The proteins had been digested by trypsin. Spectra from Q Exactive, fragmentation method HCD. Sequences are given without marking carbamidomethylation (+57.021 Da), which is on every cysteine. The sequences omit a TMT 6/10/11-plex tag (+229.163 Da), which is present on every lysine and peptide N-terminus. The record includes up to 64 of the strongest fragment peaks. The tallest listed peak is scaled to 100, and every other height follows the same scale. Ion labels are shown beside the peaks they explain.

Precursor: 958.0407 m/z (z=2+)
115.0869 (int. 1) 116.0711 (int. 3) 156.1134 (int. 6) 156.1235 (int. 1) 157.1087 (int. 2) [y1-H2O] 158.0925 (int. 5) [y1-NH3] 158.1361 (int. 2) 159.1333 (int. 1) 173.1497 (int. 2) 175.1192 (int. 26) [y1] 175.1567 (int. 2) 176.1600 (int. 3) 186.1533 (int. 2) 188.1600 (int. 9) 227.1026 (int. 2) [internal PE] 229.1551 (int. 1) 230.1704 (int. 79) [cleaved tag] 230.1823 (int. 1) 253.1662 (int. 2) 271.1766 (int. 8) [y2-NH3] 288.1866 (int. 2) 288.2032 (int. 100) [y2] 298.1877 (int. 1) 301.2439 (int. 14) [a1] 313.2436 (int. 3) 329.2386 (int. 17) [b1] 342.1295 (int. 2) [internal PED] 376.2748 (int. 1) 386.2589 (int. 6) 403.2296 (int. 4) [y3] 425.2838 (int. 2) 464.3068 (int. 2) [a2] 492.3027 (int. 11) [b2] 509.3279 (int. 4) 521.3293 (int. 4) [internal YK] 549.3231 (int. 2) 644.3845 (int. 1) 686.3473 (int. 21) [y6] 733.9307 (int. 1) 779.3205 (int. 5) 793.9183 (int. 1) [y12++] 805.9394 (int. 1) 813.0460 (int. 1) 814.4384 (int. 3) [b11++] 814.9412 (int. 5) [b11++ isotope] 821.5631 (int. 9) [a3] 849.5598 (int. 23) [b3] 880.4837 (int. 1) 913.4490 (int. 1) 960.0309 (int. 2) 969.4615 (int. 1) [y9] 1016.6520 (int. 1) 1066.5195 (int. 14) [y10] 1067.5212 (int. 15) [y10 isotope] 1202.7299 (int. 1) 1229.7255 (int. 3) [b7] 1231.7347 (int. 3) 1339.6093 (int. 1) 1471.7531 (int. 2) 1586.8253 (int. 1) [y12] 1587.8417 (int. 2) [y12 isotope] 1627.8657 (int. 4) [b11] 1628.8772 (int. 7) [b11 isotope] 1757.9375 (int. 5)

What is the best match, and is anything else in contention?
- VYKPGPEGPEDLR (prob. 0.99)

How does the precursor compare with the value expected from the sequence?
The m/z calculates to 958.0381, so the error is +2.7 ppm.

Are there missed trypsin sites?
No site was missed.

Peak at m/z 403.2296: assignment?
m/z 403.2296 represents y3, namely the last 3 residues (DLR), charge 1+.

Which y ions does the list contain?
y1, y2, y3, y6, y9, y10 and y12.